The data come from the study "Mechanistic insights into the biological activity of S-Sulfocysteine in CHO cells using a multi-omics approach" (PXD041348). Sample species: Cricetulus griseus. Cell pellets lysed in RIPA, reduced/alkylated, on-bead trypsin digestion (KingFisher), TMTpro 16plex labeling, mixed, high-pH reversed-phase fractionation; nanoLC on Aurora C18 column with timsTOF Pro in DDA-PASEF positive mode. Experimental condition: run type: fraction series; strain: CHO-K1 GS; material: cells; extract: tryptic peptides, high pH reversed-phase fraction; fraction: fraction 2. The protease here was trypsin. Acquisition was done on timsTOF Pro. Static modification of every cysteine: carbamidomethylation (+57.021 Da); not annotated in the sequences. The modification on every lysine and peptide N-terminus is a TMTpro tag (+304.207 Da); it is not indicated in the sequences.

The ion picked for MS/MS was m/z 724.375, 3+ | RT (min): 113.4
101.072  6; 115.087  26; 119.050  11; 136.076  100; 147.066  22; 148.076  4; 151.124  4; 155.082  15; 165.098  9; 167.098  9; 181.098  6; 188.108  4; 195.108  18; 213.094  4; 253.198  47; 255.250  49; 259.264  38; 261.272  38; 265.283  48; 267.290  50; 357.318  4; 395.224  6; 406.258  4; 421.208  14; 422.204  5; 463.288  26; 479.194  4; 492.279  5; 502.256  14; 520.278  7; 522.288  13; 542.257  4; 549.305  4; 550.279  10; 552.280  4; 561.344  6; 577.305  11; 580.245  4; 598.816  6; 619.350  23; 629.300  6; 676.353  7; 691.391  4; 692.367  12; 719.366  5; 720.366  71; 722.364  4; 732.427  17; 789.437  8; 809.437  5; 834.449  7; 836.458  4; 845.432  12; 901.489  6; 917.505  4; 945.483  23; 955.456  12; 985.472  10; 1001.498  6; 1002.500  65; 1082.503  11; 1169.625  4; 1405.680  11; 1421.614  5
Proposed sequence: TGPCPQGPPPEVVIYQQ
Est. probability: 60%
Observed mass: 2170.103 Da
Fragment matches:
  1169.625 y10
  406.258 b1
  463.288 b2
  720.366 b4
  945.483 b6
  1002.500 b7
  985.472 b7-NH3
  1405.680 b11-NH3
  421.208 internal-PPPE
  520.278 internal-PPPEV
  619.350 internal-PPPEVV
  101.072 imm(Q)
  136.076 imm(Y)